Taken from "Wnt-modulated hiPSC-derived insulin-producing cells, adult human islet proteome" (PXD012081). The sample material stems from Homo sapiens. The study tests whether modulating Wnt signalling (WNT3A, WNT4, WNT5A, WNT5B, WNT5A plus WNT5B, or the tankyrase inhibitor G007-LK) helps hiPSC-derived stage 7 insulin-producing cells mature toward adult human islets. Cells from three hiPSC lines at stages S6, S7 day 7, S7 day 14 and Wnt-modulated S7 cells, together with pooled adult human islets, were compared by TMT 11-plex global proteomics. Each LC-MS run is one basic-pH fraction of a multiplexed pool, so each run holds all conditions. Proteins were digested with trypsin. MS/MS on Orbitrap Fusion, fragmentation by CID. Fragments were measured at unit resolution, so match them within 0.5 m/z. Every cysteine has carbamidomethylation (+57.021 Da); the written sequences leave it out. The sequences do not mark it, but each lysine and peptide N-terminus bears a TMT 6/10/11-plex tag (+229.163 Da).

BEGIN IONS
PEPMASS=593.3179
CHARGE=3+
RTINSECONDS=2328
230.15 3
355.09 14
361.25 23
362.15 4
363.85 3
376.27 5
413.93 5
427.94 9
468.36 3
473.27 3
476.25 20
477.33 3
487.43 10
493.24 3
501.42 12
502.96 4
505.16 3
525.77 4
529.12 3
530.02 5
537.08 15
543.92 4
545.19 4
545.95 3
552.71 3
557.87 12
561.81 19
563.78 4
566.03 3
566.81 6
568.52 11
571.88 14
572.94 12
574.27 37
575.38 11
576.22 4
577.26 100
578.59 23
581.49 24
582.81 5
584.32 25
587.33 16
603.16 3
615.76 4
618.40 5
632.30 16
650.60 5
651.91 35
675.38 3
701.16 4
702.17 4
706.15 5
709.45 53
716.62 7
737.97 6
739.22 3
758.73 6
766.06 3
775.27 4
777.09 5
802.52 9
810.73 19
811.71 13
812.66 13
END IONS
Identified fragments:
361.25  y3
362.15  y3 M+1
427.94  b5 2+
468.36  b2-NH3
476.25  y4
477.33  y4 M+1
501.42  b6 2+
537.08  b7 2+
574.27  y5-NH3
575.38  y5-NH3 M+1
581.49  b3-NH3
587.33  prec-H2O 3+
651.91  b9 2+
706.15  y6
709.45  b10 2+
802.52  b12 2+
Best hit: RVLQQFADN(+0.98)DVSR (confidence 98%)
Molecular formula: C73[13C]4H125N22[15N]O25; Theoretical neutral mass: 1776.9322 Da; Precursor error: -0.2 ppm; Share of listed intensity explained: 39%; Cleavages seen: 6 of 12; Precursor neutral mass: 1776.932 Da